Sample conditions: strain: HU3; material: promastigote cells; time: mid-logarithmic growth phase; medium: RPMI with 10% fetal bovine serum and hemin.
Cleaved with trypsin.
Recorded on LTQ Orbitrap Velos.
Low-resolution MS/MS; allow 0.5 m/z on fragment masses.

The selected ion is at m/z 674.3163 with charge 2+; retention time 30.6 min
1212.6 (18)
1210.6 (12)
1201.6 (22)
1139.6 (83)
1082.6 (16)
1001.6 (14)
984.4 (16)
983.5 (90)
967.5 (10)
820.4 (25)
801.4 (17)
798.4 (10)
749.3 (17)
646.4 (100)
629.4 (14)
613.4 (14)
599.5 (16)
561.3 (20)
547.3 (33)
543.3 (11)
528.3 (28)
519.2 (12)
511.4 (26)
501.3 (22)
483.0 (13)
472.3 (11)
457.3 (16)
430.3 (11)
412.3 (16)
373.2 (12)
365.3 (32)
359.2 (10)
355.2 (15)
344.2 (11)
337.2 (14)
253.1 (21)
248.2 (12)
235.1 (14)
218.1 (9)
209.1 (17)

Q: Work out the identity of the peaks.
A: [(547.3, "y5"), (749.3, "y7"), (820.4, "y8"), (983.5, "y9"), (1082.6, "y10"), (1139.6, "y11"), (1210.6, "y12"), (209.1, "b2"), (365.3, "b4"), (528.3, "b5"), (599.5, "b6"), (801.4, "b8"), (1001.6, "b10"), (501.3, "b10++"), (1201.6, "b12"), (248.2, "b3-H2O"), (337.2, "a4"), (984.4, "y9 iso1")]

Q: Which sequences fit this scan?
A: HAGVYASDAEAEK
P(correct): 99%

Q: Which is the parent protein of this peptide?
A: Aminopeptidase, putative (CGC21_0925, A0A3S7WRP1), residues 428 to 440 (shared; other genes: 5).

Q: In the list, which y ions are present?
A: y5, y7, y8, y9, y10, y11 and y12.

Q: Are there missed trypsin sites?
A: There are none.

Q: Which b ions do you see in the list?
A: b2, b4, b5, b6, b8, b10 and b12.